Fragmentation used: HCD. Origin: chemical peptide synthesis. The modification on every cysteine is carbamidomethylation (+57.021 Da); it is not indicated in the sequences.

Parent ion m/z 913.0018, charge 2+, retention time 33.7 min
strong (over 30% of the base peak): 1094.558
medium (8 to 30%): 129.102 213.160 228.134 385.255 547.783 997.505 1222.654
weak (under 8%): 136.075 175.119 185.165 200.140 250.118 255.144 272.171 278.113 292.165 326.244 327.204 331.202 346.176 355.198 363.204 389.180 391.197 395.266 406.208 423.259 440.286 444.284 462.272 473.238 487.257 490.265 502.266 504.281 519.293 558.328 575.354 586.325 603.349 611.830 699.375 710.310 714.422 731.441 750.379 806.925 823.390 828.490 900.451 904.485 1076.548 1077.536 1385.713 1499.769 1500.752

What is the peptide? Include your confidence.
LVLNYKPPSNAQDLPR - 0.99

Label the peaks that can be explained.
1094.558 [y10], 213.160 [b2], 547.783 [y10²⁺], 385.255 [y3], 1222.654 [y11], 228.134 [int LN], 997.505 [y9], 391.197 [int LNY], 440.286 [b4], 292.165 [int YK], 185.165 [a2], 603.349 [b5], 1077.536 [y10-NH3], 278.113 [int NY], 250.118 [int NY-CO], 326.244 [b3], 611.830 [y11²⁺], 490.265 [int VLNY], 575.354 [a5], 1385.713 [y12], 1076.548 [y10-H2O], 272.171 [y2], 806.925 [y14²⁺], 327.204 [int VLN], 1499.769 [y13], 900.451 [y8], 714.422 [b6-NH3], 586.325 [b5-NH3], 828.490 [b7], 406.208 [int NYK], 750.379 [y13²⁺], 200.140 [int LN-CO], 175.119 [y1], 423.259 [b4-NH3], 255.144 [y2-NH3], 136.075 [immonium Y], 731.441 [b6], 904.485 [precursor-NH3²⁺], 699.375 [y6], 519.293 [int LNYK]